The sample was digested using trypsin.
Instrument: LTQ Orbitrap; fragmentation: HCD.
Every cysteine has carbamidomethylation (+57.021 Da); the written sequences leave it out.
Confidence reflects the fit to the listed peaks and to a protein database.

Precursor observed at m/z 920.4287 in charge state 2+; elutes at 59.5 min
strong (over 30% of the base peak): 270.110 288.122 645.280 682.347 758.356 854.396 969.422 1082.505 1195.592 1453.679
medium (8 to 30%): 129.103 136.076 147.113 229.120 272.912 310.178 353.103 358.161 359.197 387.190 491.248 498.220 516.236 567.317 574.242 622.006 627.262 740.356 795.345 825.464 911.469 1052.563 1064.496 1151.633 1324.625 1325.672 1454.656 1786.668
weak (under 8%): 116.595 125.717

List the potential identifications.
ASEVEEILDGN[+0.9840]DEKYK, probability 98%

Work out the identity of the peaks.
129.10 [y1-H2O] | 136.08 [Y immonium] | 147.11 [y1] | 229.12 [int(EV)] | 270.11 [b3-H2O] | 288.12 [b3] | 310.18 [y2] | 358.16 [int(EVE)] | 359.20 [a4] | 387.19 [b4] | 498.22 [b5-H2O] | 516.24 [b5] | 567.32 [y4] | 627.26 [b6-H2O] | 645.28 [b6] | 682.35 [y5] | 740.36 [b7-H2O] | 758.36 [b7] | 854.40 [y7] | 969.42 [y8] | 1064.50 [y9-H2O] | 1082.51 [y9] | 1195.59 [y10] | 1324.63 [y11] | 1453.68 [y12]

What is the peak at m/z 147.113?
m/z 147.113 represents y1, namely the last residue (K), charge 1+.

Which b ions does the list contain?
b3, b4, b5, b6 and b7.